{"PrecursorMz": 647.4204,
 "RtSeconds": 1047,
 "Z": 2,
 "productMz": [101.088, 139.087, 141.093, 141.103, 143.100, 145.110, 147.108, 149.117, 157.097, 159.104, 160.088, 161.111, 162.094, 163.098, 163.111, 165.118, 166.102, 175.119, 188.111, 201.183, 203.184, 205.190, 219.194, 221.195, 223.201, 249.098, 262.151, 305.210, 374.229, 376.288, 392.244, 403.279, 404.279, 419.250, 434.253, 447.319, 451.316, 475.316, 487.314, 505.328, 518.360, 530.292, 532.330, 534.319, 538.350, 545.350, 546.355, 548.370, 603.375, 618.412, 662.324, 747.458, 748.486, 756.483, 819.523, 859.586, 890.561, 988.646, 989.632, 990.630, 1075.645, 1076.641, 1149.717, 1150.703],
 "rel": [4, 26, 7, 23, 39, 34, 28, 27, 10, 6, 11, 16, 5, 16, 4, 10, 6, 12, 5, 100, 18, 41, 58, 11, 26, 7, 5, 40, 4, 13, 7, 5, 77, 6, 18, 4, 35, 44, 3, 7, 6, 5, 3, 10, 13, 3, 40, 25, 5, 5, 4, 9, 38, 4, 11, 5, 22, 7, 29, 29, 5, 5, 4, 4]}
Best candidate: (+304.21)-VAAPLSK(+304.21) [very high]
Modified residues: an iTRAQ 8-plex tag on the N-terminus and an iTRAQ 8-plex tag on K7; Chemical formula: C45[13C]14H104N14[15N]2O15; Share of listed intensity explained: 31%; Backbone bonds with an ion: 5 of 6; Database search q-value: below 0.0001; Species: Acanthochromis polyacanthus
Annotated peaks:
- y1, 451.316
- y2, 538.350
- y4, 748.486
- y5, 819.523
- y6, 890.561
- b1, 404.279
- b2, 475.316
- b3, 546.355
- a1, 376.288
- a2, 447.319
- a3, 518.360
- whole tag, 305.210

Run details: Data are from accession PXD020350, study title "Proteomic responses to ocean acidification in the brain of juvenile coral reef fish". Sample: Acanthochromis polyacanthus. Recorded for this sample: material: whole brain; time: juvenile, 5 weeks old; extract: protein, tryptic peptides, SCX fractionated; mixed channels: control and elevated CO2 (short-term, long-term, inter-generational) for sensitive and tolerant parental phenotypes. Proteins were cut into peptides with trypsin. Instrument = Q Exactive HF.